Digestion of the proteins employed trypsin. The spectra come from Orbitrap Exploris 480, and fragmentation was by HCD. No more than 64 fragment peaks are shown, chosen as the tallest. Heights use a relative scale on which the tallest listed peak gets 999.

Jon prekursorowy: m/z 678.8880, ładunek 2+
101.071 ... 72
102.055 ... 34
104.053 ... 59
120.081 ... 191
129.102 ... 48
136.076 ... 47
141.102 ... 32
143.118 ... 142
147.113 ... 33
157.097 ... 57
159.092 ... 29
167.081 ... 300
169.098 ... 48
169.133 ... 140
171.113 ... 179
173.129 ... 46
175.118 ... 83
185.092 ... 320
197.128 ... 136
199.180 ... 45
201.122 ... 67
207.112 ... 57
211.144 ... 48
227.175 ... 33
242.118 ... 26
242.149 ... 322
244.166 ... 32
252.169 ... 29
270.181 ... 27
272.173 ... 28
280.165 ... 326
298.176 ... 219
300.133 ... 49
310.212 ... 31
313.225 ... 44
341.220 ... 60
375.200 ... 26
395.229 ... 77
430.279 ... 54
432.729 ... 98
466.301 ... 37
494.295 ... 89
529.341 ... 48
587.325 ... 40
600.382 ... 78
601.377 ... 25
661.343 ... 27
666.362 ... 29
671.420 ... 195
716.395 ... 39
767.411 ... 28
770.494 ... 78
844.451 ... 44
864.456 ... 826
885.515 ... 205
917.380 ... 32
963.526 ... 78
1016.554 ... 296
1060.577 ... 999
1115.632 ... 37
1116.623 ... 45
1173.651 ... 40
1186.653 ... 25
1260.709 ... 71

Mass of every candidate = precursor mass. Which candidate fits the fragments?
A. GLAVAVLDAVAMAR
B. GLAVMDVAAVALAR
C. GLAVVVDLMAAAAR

Answer: B (GLAVMDVAAVALAR).

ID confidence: confident
Ion assignments:
* 175.118 = y1+ +R
* 430.279 = y4+ +ALA
* 529.341 = y5+ +V
* 600.382 = y6+ +A
* 671.420 = y7+ +A
* 770.494 = y8+ +V
* 885.515 = y9+ +D
* 1016.554 = y10+ +M
* 1115.632 = y11+ +V
* 1186.653 = y12+ +A
* 171.113 = b2+ +GL
* 242.149 = b3+ +A
* 341.220 = b4+ +V
* 143.118 = a2+
* 313.225 = a4+
* 104.053 = immonium M